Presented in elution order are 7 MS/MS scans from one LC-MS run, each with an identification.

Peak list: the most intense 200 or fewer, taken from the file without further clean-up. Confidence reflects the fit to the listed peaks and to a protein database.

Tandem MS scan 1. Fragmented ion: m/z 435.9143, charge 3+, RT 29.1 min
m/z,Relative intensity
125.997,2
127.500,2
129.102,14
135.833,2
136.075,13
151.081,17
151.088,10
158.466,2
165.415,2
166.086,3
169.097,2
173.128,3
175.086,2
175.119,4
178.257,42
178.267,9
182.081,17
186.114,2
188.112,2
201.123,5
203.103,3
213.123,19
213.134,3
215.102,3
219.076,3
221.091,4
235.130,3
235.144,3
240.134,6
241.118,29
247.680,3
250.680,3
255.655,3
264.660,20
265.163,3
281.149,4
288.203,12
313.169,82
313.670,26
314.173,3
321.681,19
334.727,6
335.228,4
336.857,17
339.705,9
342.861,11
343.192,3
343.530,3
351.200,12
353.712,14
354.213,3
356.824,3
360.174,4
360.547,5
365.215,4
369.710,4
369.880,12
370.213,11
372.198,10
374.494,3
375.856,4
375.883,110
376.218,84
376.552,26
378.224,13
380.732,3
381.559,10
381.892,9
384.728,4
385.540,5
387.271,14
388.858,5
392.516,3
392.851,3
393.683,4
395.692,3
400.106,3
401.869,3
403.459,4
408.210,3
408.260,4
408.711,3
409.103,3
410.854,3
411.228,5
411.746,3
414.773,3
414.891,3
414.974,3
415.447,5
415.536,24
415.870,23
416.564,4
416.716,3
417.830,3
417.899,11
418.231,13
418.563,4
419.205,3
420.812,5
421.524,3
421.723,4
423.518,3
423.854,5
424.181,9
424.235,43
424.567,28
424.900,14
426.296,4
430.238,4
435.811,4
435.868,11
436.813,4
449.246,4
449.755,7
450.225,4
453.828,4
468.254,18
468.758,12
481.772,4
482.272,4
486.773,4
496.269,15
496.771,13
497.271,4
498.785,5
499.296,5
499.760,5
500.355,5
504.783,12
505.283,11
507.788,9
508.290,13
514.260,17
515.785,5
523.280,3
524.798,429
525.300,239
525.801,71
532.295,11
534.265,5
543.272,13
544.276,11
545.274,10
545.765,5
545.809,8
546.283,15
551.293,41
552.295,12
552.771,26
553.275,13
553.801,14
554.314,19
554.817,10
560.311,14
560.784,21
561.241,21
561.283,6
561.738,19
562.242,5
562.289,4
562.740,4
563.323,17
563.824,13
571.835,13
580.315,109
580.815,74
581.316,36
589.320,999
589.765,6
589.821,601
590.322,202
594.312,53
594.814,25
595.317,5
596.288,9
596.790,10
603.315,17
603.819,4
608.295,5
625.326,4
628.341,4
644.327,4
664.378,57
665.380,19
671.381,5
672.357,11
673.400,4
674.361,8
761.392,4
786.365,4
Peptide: KEIRDINRVY, secure
PTMs: none
Calculated monoisotopic mass: 1304.7201 Da
Precursor error: +0.8 ppm
Backbone bonds with an ion: 7 of 9
Taxon: Homo sapiens
Order taken from the database: R4-D5, N7-R8
Peak assignments: 136.075 immonium Y, 182.081 y1+, 240.134 b2-H2O+, 241.118 b2-NH3+, 255.655 b4-NH3++, 281.149 y2+, 313.169 b5-NH3++, 313.670 b5-NH3++ 13C, 314.173 b5-NH3++ 13C2, 321.681 b5++, 369.710 b6-NH3++, 378.224 b6++, 430.238 p-NH3+++, 468.254 y7++, 468.758 y7++ 13C, 504.783 b8-NH3++, 505.283 b8-NH3++ 13C, 514.260 internal-EIRD, 524.798 y8++, 525.300 y8++ 13C, 525.801 y8++ 13C2, 534.265 y4-NH3+, 551.293 y4+, 552.295 y4+ 13C, 554.314 b9-NH3++, 554.817 b9-NH3++ 13C, 580.315 y9-H2O++, 580.815 y9-H2O++ 13C, 581.316 y9-H2O++ 13C2, 589.320 y9++, 589.821 y9++ 13C, 590.322 y9++ 13C2, 625.326 b5-NH3+, 664.378 y5+, 665.380 y5+ 13C, 761.392 y6-H2O+

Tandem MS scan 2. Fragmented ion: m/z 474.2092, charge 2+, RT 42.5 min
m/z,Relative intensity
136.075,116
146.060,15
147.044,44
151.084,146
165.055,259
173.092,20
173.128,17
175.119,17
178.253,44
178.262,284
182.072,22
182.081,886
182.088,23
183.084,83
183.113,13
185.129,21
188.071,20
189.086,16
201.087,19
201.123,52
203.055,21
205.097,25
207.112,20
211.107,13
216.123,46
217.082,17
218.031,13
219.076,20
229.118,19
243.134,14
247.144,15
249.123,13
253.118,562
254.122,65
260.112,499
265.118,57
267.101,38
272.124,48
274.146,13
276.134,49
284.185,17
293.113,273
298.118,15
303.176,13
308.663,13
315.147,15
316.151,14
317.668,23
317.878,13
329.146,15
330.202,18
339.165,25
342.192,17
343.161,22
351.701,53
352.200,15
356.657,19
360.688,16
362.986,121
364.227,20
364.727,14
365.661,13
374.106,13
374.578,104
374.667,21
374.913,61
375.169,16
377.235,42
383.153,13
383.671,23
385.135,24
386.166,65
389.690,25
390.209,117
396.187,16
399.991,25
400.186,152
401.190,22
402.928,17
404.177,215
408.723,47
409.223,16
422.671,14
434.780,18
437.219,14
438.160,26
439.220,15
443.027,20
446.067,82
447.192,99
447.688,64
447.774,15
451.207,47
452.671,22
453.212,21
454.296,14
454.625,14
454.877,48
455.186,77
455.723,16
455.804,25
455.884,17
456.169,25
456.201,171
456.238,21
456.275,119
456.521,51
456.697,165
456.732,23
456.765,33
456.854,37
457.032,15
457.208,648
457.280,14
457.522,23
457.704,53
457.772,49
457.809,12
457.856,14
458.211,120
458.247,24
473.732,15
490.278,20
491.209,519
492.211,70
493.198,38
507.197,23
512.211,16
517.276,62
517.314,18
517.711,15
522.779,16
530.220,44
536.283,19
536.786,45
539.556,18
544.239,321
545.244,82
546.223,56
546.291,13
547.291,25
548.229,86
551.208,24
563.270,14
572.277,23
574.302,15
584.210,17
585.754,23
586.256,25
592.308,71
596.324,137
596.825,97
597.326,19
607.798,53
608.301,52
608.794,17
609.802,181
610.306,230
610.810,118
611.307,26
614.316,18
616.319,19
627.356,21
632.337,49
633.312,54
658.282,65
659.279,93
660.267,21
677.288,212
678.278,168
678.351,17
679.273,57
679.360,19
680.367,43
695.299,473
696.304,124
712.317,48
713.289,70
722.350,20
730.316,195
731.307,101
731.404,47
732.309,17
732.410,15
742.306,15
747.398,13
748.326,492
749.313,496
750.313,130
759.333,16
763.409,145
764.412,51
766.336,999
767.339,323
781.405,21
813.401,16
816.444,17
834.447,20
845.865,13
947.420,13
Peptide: STTNSGFAY, secure
PTMs: none
Calculated monoisotopic mass: 946.4032 Da
Precursor error: +0.7 ppm
Backbone bonds with an ion: 7 of 8
Taxon: Homo sapiens
Order taken from the database: S1-T2
Peak assignments: 136.075 immonium Y, 182.081 y1+, 183.084 y1+ 13C, 189.086 b2+, 205.097 internal-GF, 253.118 y2+, 254.122 y2+ 13C, 272.124 b3-H2O+, 276.134 internal-GFA, 386.166 b4-H2O+, 400.186 y3+, 401.190 y3+ 13C, 404.177 b4+, 457.208 y4+, 491.209 b5+, 492.211 b5+ 13C, 530.220 b6-H2O+, 544.239 y5+, 545.244 y5+ 13C, 548.229 b6+, 658.282 y6+, 677.288 b7-H2O+, 678.278 b7-NH3+, 695.299 b7+, 696.304 b7+ 13C, 742.306 y7-NH3+, 748.326 b8-H2O+, 749.313 b8-NH3+, 750.313 b8-NH3+ 13C, 759.333 y7+, 766.336 b8+, 767.339 b8+ 13C

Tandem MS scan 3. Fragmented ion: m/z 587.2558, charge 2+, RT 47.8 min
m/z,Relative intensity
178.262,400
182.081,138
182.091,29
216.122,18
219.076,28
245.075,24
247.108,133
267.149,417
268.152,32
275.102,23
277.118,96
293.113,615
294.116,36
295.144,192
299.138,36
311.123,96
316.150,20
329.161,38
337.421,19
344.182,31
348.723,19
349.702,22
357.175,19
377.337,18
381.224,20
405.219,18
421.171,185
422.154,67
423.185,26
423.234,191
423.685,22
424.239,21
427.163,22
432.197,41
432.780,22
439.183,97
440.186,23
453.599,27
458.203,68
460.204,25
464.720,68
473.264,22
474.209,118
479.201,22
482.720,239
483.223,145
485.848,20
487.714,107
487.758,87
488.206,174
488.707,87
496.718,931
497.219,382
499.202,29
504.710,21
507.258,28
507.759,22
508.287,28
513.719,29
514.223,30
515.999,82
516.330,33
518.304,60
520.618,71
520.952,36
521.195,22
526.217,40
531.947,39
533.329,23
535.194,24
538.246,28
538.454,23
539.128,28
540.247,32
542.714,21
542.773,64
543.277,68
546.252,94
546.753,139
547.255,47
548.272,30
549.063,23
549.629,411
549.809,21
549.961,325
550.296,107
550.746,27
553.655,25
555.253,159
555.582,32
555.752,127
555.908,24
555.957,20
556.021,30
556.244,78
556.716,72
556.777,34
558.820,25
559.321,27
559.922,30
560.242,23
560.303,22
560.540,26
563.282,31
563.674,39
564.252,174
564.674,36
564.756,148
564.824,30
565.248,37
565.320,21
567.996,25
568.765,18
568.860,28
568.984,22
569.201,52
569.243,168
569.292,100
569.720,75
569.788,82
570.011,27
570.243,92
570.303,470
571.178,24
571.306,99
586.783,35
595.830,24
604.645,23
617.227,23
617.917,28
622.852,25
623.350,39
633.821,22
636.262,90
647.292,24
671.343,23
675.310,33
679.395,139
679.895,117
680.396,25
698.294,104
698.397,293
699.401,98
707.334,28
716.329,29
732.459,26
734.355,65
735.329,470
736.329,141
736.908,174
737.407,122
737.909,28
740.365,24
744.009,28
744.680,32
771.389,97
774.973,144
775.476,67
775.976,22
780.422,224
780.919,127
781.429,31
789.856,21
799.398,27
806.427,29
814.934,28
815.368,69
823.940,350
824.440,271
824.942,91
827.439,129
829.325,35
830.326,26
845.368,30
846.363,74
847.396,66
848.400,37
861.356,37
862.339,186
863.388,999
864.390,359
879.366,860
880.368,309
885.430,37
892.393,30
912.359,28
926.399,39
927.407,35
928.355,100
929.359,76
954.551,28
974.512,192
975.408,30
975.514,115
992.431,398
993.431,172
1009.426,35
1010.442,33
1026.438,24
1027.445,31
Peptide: FFGM(+15.99)HVQEY, secure
PTMs: oxidation on M4
Calculated monoisotopic mass: 1172.4961 Da
Precursor error: +0.8 ppm
Backbone bonds with an ion: 7 of 8
Order taken from the database: G3-M4
Peak assignments: 182.081 y1+, 267.149 a2+, 268.152 a2+ 13C, 293.113 y2-H2O+, 294.116 y2-H2O+ 13C, 295.144 b2+, 311.123 y2+, 357.175 internal-VQE, 421.171 y3-H2O+, 422.154 y3-NH3+, 432.197 b7++, 439.183 y3+, 440.186 y3+ 13C, 487.714 b8-H2O++, 488.206 b8-NH3++, 488.707 b8-NH3++ 13C, 496.718 b8++, 497.219 b8++ 13C, 499.202 b4+, 504.710 y8-H2O++, 513.719 y8++, 514.223 y8++ 13C, 538.246 y4+, 555.253 p-CH4SO++, 555.752 p-CH4SO++ 13C, 636.262 b5+, 675.310 y5+, 707.334 a6+, 735.329 b6+, 736.329 b6+ 13C, 815.368 y7-CH4SO+, 846.363 b7-NH3+, 861.356 y7-H2O+, 862.339 y7-NH3+, 863.388 b7+, 864.390 b7+ 13C, 879.366 y7+, 880.368 y7+ 13C, 975.408 b8-NH3+, 992.431 b8+, 993.431 b8+ 13C, 1026.438 y8+

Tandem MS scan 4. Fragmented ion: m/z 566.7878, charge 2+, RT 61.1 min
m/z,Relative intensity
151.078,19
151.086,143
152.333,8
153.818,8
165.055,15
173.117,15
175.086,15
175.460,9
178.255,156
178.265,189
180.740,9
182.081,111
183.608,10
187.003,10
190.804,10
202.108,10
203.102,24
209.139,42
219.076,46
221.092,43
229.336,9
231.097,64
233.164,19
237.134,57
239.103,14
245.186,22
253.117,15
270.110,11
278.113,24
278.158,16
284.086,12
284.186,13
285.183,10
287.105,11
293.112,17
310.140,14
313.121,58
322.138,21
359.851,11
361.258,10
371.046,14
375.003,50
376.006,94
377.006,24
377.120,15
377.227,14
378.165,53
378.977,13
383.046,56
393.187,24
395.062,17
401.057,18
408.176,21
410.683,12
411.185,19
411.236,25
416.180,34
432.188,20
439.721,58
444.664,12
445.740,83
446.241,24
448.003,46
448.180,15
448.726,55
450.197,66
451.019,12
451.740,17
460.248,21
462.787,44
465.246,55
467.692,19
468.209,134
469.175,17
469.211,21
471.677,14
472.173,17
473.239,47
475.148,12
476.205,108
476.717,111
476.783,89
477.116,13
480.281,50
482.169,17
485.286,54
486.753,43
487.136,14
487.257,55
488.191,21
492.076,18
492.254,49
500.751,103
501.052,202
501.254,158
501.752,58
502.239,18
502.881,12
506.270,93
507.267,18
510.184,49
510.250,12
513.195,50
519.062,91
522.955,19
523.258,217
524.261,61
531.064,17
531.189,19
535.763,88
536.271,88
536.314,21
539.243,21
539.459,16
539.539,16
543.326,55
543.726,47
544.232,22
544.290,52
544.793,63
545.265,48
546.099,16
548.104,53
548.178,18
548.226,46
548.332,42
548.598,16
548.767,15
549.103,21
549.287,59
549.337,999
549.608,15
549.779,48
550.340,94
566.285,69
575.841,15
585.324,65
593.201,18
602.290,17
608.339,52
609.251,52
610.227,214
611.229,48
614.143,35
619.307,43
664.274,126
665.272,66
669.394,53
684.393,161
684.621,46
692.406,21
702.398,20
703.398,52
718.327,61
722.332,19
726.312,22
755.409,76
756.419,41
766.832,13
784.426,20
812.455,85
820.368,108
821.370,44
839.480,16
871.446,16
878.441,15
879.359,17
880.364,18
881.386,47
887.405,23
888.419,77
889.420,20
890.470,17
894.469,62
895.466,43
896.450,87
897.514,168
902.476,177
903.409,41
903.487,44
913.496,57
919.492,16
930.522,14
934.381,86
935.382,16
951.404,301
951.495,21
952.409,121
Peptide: TEFFQKLGY, probable
PTMs: none
Calculated monoisotopic mass: 1131.5601 Da
Precursor error: +0.9 ppm
Backbone bonds with an ion: 6 of 8
Taxon: Homo sapiens
Order taken from the database: T1-E2, K6-L7
Peak assignments: 182.081 y1+, 203.102 a2+, 221.092 y2-H2O+, 231.097 b2+, 239.103 y2+, 378.165 b3+, 451.740 y7++, 480.281 y4+, 608.339 y5+, 755.409 y6+, 756.419 y6+ 13C, 894.469 b7+, 895.466 b7+ 13C, 902.476 y7+, 903.487 y7+ 13C, 951.495 b8+
Further peaks fit a co-eluting peptide: NYGM(+15.99)QPLMY/2 at m/z 566.74, with 278.113 b2+, 313.121 y2+, 482.169 b4+, 523.258 y4+, 610.227 b5+, 820.368 b7+, 951.404 b8+

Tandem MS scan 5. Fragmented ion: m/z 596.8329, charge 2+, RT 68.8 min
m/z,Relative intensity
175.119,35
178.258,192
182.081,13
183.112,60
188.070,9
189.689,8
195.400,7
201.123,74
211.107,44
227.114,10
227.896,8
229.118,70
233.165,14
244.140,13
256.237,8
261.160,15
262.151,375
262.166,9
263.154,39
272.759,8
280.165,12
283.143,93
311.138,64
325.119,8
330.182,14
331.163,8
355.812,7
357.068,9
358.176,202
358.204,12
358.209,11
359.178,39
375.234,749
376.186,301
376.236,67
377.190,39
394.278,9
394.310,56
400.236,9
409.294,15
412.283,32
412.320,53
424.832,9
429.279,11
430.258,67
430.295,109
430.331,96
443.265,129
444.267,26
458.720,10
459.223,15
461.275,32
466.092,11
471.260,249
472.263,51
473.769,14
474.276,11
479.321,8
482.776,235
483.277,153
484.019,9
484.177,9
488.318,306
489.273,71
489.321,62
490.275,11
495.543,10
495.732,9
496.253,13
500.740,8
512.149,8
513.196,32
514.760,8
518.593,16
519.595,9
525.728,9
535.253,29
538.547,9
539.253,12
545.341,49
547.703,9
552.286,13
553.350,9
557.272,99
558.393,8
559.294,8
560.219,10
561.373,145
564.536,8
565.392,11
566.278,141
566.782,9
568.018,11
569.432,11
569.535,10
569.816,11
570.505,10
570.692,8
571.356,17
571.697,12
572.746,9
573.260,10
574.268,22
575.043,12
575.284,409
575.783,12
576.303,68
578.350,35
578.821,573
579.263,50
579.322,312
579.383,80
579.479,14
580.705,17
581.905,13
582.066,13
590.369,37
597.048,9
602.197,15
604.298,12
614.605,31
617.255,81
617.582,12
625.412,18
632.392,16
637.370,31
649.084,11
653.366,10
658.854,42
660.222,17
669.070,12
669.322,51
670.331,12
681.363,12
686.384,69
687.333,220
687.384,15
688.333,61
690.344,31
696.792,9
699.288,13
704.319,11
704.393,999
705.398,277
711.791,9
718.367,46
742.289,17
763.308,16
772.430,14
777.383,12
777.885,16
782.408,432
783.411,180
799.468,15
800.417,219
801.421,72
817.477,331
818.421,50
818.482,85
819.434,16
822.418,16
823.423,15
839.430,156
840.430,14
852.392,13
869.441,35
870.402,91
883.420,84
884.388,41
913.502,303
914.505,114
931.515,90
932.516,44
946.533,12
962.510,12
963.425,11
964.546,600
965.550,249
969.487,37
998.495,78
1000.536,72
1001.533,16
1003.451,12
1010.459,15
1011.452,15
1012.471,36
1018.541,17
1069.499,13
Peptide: EVFLDTIISR, secure
PTMs: none
Calculated monoisotopic mass: 1191.6499 Da
Precursor error: +1.1 ppm
Backbone bonds with an ion: 8 of 9
Taxon: Homo sapiens
Order taken from the database: E1-V2
Peak assignments: 175.119 y1+, 201.123 a2+, 211.107 b2-H2O+, 229.118 b2+, 233.165 internal-FL-CO, 244.140 y2-H2O+, 261.160 internal-FL, 262.151 y2+, 263.154 y2+ 13C, 358.176 b3-H2O+, 358.209 y3-NH3+, 359.178 b3-H2O+ 13C, 375.234 y3+, 376.186 b3+, 376.236 y3+ 13C, 377.190 b3+ 13C, 400.236 y7-H2O++, 461.275 a4+, 471.260 b4-H2O+, 472.263 b4-H2O+ 13C, 473.769 y8-H2O++, 482.776 y8++, 483.277 y8++ 13C, 488.318 y4+, 489.273 b4+, 489.321 y4+ 13C, 490.275 b4+ 13C, 571.356 y5-H2O+, 576.303 a5+, 604.298 b5+, 686.384 y6-H2O+, 687.333 b6-H2O+, 687.384 y6-H2O+ 13C, 688.333 b6-H2O+ 13C, 704.393 y6+, 705.398 y6+ 13C, 799.468 y7-H2O+, 800.417 b7-H2O+, 801.421 b7-H2O+ 13C, 817.477 y7+, 818.421 b7+, 818.482 y7+ 13C, 913.502 b8-H2O+, 914.505 b8-H2O+ 13C, 931.515 b8+, 932.516 b8+ 13C, 946.533 y8-H2O+, 964.546 y8+, 965.550 y8+ 13C, 1000.536 b9-H2O+, 1001.533 b9-H2O+ 13C, 1018.541 b9+

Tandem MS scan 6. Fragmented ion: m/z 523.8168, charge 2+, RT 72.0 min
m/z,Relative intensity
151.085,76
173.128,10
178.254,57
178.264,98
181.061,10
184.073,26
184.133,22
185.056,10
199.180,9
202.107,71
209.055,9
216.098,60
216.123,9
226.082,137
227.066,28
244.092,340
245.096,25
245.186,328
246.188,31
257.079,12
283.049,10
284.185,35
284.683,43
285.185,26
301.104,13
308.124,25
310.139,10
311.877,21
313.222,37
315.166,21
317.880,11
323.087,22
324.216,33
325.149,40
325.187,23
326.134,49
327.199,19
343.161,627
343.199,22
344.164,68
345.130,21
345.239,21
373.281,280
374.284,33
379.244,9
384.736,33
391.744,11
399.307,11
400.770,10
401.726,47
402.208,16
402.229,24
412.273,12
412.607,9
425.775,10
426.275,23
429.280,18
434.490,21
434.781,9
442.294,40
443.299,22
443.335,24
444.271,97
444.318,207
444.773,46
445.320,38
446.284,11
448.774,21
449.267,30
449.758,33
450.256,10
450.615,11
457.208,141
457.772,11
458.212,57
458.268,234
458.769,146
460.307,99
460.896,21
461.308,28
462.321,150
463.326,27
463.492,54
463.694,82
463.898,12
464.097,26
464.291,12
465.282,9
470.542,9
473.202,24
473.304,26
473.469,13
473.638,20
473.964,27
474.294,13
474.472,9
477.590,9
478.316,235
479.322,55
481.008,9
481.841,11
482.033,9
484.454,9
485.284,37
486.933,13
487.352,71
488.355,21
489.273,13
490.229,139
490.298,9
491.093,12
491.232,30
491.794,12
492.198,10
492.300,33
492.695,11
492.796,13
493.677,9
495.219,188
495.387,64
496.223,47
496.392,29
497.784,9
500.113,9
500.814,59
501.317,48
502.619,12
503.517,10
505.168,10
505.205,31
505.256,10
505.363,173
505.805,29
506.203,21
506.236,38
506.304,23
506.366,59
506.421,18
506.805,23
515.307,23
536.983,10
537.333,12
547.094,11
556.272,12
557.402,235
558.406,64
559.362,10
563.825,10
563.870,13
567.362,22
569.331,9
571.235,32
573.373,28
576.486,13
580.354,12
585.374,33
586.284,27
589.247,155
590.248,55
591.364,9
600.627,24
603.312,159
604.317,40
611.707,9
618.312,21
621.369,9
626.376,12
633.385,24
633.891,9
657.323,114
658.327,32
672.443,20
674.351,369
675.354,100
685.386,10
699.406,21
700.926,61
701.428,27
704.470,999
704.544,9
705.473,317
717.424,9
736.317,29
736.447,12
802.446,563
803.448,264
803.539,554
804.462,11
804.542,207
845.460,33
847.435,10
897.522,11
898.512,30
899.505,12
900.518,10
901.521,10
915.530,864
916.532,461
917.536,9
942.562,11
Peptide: NEVFLAKLI, secure
PTMs: none
Calculated monoisotopic mass: 1045.6172 Da
Precursor error: +1.8 ppm
Backbone bonds with an ion: 7 of 8
Taxon: Homo sapiens
Order taken from the database: N1-E2
Peak assignments: 216.098 a2+, 226.082 b2-H2O+, 227.066 b2-NH3+, 244.092 b2+, 245.096 b2+ 13C, 245.186 y2+, 246.188 y2+ 13C, 313.222 internal-LAK, 315.166 a3+, 325.149 b3-H2O+, 326.134 b3-NH3+, 343.161 b3+, 344.164 b3+ 13C, 373.281 y3+, 374.284 y3+ 13C, 401.726 b7++, 402.229 b7++ 13C, 444.318 y4+, 445.320 y4+ 13C, 449.267 b8-H2O++, 449.758 b8-NH3++, 450.256 b8-NH3++ 13C, 458.268 b8++, 458.769 b8++ 13C, 473.202 b4-NH3+, 489.273 internal-EVFL, 490.229 b4+, 491.232 b4+ 13C, 515.307 p-NH3++, 557.402 y5+, 558.406 y5+ 13C, 586.284 b5-NH3+, 603.312 b5+, 604.317 b5+ 13C, 657.323 b6-NH3+, 658.327 b6-NH3+ 13C, 674.351 b6+, 675.354 b6+ 13C, 704.470 y6+, 705.473 y6+ 13C, 802.446 b7+, 803.448 b7+ 13C, 803.539 y7+, 804.542 y7+ 13C, 897.522 b8-H2O+, 915.530 b8+, 916.532 b8+ 13C, 917.536 b8+ 13C2

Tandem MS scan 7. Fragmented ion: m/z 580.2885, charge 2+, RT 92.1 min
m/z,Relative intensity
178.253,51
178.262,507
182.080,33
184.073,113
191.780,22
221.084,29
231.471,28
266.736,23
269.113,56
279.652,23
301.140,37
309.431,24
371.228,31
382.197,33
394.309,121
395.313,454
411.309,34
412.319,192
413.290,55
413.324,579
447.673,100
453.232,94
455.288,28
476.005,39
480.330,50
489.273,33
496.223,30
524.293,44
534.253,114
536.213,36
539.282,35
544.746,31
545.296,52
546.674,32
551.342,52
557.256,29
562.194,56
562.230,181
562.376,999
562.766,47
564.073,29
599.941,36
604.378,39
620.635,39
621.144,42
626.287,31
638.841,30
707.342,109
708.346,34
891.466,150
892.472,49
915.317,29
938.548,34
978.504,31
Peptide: LFDISMAISY, probable
PTMs: none
Calculated monoisotopic mass: 1158.5631 Da
Precursor error: -0.6 ppm
Backbone bonds with an ion: 5 of 9
Taxon: Homo sapiens
Order taken from the database: L1-I4, S5-M6
Peak assignments: 182.080 y1+, 269.113 y2+, 382.197 y3+, 453.232 y4+, 489.273 b4+, 707.342 b6+, 708.346 b6+ 13C, 891.466 b8+, 892.472 b8+ 13C, 978.504 b9+

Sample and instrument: Sampled organism(s): Homo sapiens. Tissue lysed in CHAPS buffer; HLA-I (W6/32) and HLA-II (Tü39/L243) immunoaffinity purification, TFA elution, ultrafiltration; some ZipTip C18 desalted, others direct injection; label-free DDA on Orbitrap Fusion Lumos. Data were acquired on peptides that had not been treated with a protease. The spectra come from Orbitrap Fusion Lumos, and fragmentation was by CID.